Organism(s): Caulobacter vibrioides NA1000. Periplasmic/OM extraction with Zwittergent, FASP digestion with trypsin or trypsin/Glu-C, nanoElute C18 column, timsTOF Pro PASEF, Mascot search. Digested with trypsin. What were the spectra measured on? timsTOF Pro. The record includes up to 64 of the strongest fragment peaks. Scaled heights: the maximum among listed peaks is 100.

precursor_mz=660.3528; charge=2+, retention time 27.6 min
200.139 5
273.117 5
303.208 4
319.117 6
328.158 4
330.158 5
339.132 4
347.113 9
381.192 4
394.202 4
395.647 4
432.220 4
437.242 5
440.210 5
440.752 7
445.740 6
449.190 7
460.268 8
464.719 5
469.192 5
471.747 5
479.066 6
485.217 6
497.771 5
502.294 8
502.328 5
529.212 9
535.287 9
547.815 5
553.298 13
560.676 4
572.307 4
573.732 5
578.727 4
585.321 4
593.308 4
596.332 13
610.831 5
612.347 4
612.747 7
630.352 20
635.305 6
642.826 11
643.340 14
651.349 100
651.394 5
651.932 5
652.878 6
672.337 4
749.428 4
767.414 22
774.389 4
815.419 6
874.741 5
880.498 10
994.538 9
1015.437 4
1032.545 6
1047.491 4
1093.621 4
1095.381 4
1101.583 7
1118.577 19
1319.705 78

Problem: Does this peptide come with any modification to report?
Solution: No, none.

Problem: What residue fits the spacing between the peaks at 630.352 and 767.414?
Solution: A residue mass of 137.059, that of histidine (H), matches the observed gap of 137.062.

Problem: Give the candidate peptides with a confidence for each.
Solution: EPVNIHQVLDR [0.99]

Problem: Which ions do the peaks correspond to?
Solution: 502.294 is y(4), 630.352 is y(5), 767.414 is y(6), 880.498 is y(7), 440.752 is y(7)^2, 994.538 is y(8), 497.771 is y(8)^2, 1093.621 is y(9), 440.210 is b(4), 553.298 is b(5), 273.117 is y(2)-17, 612.347 is y(5)-18, 535.287 is b(5)-18, 672.337 is b(6)-18, 651.349 is precursor-18^2, 1319.705 is precursor